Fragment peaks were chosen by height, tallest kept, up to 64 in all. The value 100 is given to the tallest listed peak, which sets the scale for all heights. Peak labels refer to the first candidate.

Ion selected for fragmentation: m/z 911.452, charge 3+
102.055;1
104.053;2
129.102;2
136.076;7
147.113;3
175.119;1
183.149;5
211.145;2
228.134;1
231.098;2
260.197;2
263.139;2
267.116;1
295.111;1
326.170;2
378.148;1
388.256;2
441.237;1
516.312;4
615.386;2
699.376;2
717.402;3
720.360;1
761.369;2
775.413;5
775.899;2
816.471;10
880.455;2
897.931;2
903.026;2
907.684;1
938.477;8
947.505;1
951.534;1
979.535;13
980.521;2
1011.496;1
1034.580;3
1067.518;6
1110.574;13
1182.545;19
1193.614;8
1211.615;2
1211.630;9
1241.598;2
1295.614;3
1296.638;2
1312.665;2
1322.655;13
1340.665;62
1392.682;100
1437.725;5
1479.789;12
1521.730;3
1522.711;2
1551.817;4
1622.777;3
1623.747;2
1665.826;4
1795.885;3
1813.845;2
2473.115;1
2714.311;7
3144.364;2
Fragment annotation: 147.11 -> y1+, 260.20 -> y2+, 388.26 -> y3+, 516.31 -> y4+, 615.39 -> y5+, 775.41 -> y6+, 938.48 -> y7+, 1067.52 -> y8+, 1182.55 -> y9+, 1295.61 -> y10+, 1392.68 -> y11+, 1521.73 -> y12+, 761.37 -> y12++, 1622.78 -> y13+, 717.40 -> b6+, 816.47 -> b7+, 979.54 -> b8+, 1110.57 -> b9+, 1211.63 -> b10+, 1340.67 -> b11+, 1437.73 -> b12+, 775.90 -> b13++, 1665.83 -> b14+, 897.93 -> b15++, 129.10 -> y1-H2O+, 1193.61 -> b10-H2O+, 1322.66 -> b11-H2O+, 951.53 -> a8+, 1312.67 -> a11+, 183.15 -> internal-PI-CO, 211.15 -> internal-PI, 228.13 -> internal-VQ, 231.10 -> internal-TE, 263.14 -> internal-VY, 267.12 -> internal-YM-CO, 295.11 -> internal-YM, 326.17 -> internal-PID, 441.24 -> internal-TEPI, 102.06 -> imm E, 104.05 -> imm M, 136.08 -> imm Y
Putative peptide: KRGFEVVYMTEPIDEYC[+57.0215]VQQLK
Certainty: very high
Elemental formula: C122H190N30O37S2
Calculated monoisotopic mass: 2731.3350 Da
Bonds covered: 16 of 21

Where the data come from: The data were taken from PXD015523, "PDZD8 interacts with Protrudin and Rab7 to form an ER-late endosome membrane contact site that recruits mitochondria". The sample analysed here came from Homo sapiens. Peptides were generated by digestion with trypsin. What were the spectra measured on? Q Exactive Plus. Multiply charged fragments may be listed at their singly charged m/z, since the data were charge-deconvoluted.